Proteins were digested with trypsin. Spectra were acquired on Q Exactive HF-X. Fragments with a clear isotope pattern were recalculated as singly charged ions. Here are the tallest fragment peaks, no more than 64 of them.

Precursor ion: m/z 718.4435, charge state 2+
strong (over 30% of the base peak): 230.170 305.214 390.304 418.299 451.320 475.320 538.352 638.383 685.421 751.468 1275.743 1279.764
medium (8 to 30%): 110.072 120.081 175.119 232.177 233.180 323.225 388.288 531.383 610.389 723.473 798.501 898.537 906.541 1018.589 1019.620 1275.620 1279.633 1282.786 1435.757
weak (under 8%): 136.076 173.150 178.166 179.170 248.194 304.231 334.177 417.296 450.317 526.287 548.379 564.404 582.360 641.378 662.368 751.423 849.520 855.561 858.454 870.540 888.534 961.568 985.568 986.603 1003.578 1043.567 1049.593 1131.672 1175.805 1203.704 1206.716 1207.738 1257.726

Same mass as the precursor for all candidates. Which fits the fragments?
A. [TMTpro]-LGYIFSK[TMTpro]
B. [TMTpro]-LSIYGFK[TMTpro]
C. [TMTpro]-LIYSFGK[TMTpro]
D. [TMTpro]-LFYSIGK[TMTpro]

Selected: A, [TMTpro]-LGYIFSK[TMTpro]. Ion types: b and y; matched: 12 for A, 4 for B, 5 for C and 4 for D.

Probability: 0.99
Peak annotations: 120.081 is imm(F), 136.076 is imm(Y), 305.214 is whole tag, 334.177 is int GYI, 390.304 is a1, 418.299 is b1, 451.320 is y1, 475.320 is b2, 538.352 is y2, 610.389 is a3, 638.383 is b3, 685.421 is y3, 723.473 is a4, 751.468 is b4, 798.501 is y4, 870.540 is a5, 898.537 is b5, 961.568 is y5, 985.568 is b6, 1018.589 is y6